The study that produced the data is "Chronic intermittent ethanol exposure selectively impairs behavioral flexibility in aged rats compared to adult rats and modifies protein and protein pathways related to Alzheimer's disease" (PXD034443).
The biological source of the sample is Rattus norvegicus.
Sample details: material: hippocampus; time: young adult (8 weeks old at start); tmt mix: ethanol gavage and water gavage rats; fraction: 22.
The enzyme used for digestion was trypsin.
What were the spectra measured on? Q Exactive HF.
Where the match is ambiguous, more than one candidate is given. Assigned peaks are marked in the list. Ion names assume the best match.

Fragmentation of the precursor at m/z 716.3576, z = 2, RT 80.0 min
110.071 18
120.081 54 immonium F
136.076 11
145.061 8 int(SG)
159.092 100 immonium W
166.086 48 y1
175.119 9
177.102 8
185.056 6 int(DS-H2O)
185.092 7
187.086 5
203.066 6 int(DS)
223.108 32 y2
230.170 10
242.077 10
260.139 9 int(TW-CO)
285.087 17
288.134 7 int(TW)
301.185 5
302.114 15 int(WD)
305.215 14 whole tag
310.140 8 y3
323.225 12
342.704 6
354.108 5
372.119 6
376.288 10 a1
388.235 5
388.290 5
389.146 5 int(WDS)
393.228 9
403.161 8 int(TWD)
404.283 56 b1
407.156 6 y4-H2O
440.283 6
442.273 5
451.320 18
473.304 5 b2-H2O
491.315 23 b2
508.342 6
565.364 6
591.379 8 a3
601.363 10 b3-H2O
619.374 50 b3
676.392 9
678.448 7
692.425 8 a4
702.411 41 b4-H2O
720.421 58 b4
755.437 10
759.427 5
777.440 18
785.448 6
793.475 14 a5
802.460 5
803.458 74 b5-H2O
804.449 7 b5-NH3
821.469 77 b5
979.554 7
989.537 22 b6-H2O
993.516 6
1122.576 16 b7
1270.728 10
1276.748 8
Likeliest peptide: (tmtpro)-VSQTTWDSGF (confidence 99%)
Precursor error: +0.3 ppm | Share of listed intensity explained: 74% | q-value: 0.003 | Organism: Rattus norvegicus | Measured neutral mass: 1430.701 Da | Order not fixed by the main ion series: W6-D7